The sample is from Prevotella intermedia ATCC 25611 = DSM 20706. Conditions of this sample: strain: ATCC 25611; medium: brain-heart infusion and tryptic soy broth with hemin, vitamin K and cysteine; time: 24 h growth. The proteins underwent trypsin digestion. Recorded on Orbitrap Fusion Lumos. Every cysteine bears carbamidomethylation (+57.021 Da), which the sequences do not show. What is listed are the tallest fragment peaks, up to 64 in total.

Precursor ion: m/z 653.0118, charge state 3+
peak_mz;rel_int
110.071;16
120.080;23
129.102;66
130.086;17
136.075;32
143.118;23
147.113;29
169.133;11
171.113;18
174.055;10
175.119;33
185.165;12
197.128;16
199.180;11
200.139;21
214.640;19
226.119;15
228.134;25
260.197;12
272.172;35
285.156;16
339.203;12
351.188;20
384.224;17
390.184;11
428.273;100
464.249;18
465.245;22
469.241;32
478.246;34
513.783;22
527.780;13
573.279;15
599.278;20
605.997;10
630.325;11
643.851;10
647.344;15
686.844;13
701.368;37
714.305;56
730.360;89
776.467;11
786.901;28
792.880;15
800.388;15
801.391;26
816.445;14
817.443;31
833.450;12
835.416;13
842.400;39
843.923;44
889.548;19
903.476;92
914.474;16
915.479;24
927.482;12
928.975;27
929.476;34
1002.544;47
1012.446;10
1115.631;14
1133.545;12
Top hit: [Delta:H(2)C(2)]-DRETADKLVSEANELIK
Probability: 0.35
Alternatives: something unlisted, 0.65
Measured neutral mass: 1956.014 Da
Annotated peaks:
147.11,y1
260.20,y2
816.45,y7
903.48,y8
1002.54,y9
1115.63,y10
606.00,y16^3+
599.28,b5
714.31,b6
842.40,b7
478.25,b8^2+
527.78,b9^2+
792.88,b14^2+
129.10,y1-H2O
130.09,y1-NH3
469.24,b8-H2O^2+